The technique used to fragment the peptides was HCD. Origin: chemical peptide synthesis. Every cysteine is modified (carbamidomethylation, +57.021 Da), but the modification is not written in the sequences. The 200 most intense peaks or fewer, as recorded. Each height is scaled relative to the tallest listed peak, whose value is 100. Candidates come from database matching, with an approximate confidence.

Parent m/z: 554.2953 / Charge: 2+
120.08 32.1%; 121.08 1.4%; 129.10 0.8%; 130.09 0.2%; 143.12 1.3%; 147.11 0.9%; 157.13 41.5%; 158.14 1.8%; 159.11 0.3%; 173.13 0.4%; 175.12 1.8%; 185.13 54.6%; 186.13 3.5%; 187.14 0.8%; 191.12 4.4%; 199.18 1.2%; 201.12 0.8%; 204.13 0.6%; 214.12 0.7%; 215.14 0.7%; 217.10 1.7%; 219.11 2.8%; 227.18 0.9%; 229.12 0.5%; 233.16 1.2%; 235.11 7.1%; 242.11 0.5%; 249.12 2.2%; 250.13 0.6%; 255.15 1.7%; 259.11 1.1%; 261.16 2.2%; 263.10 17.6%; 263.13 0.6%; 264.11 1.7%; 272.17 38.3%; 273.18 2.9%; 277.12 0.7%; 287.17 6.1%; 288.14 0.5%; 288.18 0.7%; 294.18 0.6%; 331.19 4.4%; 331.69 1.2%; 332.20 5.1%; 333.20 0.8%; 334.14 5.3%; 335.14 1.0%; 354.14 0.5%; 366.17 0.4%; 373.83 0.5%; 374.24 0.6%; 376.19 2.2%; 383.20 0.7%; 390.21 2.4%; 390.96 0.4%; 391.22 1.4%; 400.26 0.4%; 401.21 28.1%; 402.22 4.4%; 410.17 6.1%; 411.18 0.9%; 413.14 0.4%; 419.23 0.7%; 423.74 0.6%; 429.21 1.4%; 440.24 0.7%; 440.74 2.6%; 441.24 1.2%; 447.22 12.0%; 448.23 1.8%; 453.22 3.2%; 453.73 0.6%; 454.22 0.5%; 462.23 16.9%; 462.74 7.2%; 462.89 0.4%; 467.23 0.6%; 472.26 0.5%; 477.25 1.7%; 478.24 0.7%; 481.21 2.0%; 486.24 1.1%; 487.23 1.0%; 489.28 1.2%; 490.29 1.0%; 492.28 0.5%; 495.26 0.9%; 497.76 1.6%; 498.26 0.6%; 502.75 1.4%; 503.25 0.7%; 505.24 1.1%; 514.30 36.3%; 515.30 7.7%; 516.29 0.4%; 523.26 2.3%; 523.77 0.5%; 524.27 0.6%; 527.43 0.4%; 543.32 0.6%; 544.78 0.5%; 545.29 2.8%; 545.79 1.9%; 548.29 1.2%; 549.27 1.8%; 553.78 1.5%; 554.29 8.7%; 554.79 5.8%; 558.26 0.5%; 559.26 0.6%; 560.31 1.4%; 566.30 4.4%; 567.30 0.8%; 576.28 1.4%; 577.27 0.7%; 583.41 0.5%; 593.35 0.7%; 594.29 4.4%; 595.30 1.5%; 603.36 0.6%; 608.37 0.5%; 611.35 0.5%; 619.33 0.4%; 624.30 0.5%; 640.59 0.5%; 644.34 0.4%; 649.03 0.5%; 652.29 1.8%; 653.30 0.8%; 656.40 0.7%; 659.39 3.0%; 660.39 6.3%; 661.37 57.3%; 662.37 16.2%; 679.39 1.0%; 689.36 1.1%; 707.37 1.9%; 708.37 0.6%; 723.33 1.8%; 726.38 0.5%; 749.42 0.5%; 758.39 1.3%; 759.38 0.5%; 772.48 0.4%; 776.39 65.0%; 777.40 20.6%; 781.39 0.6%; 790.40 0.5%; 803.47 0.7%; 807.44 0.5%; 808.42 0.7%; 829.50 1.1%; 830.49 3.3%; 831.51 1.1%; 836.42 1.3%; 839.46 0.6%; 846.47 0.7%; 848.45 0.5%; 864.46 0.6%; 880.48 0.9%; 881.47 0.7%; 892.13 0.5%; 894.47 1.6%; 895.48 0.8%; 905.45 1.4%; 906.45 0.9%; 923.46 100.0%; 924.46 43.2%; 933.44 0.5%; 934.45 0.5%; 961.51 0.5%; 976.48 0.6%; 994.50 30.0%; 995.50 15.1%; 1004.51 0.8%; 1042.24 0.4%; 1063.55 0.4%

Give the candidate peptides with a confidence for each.
1. LAFDFLEPR	99%

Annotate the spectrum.
imm F at 120.08; imm F+i at 121.08; a2 at 157.13; a2+i at 158.14; y1 at 175.12; b2 at 185.13; b2+i at 186.13; internal AF-28 at 191.12; internal AF at 219.11; internal FL-28 at 233.16; internal FD-28 at 235.11; y2-17 at 255.15; internal FL at 261.16; internal FD at 263.10; internal FD+i at 264.11; y2 at 272.17; y2+i at 273.18; y5^2 at 331.19; y5^2+i at 331.69; b3 at 332.20; b3+i at 333.20; internal AFD at 334.14; internal AFD+i at 335.14; internal DFL at 376.19; y3-18 at 383.20; y3 at 401.21; y3+i at 402.22; internal FDF at 410.17; internal FDF+i at 411.18; a4 at 419.23; b4-18 at 429.21; b4 at 447.22; b4+i at 448.23; y7^2 at 462.23; y7^2+i at 462.74; internal AFDF at 481.21; y8^2 at 497.76; y8^2+i at 498.26; y4 at 514.30; y4+i at 515.30; internal FDFL at 523.26; prec-18^2 at 545.29; prec-18^2+i at 545.79; prec^2 at 554.29; prec^2+i at 554.79; a5 at 566.30; a5+i at 567.30; b5-18 at 576.28; b5-18+i at 577.27; b5 at 594.29; b5+i at 595.30; y5-17 at 644.34; y5 at 661.37; y5+i at 662.37; b6 at 707.37; y6-18 at 758.39; y6 at 776.39; y6+i at 777.40; a7 at 808.42; b7 at 836.42; y7-18 at 905.45; y7-18+i at 906.45; y7 at 923.46; y7+i at 924.46; y8-18 at 976.48; y8 at 994.50; y8+i at 995.50

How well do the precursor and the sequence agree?
Calculated m/z: 554.2953; error: 0.0 ppm.

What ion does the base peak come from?
m/z 923.46 is identified as y7, representing the last 7 residues (FDFLEPR), charge 1+.